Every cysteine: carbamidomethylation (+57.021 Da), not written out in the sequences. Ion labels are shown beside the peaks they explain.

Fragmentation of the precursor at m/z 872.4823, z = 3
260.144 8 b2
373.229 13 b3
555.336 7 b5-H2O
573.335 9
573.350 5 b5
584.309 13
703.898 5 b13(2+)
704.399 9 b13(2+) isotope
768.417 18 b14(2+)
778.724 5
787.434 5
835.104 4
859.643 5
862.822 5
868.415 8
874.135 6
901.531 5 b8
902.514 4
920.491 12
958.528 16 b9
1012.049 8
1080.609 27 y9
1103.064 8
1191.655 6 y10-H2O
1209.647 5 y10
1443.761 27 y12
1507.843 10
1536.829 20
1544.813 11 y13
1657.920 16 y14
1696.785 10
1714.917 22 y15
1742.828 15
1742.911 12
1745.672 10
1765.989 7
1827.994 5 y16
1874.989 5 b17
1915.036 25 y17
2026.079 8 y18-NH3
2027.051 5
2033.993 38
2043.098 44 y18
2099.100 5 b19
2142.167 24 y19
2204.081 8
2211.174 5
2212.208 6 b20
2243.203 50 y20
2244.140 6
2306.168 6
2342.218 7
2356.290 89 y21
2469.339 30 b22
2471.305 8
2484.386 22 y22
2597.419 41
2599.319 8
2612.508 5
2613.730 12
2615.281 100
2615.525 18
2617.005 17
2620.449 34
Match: MKITVQSIGLTPHEPLESHIEKK
Confidence: firm
Modifications: none | Backbone bonds with an ion: 17 of 22 | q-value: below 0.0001 | Precursor neutral mass: 2614.425 Da | Stretches of unproven order: P12-H13, P15-E17, S18-H19, E21-K22

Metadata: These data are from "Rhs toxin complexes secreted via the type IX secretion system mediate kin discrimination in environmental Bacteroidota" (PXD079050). The analysed material came from Chryseobacterium nematophagum. Conditions of this sample: material: culture supernatant (secreted proteins); time: overnight culture; extract: TCA precipitation. Protease used: trypsin. Measured on timsTOF HT.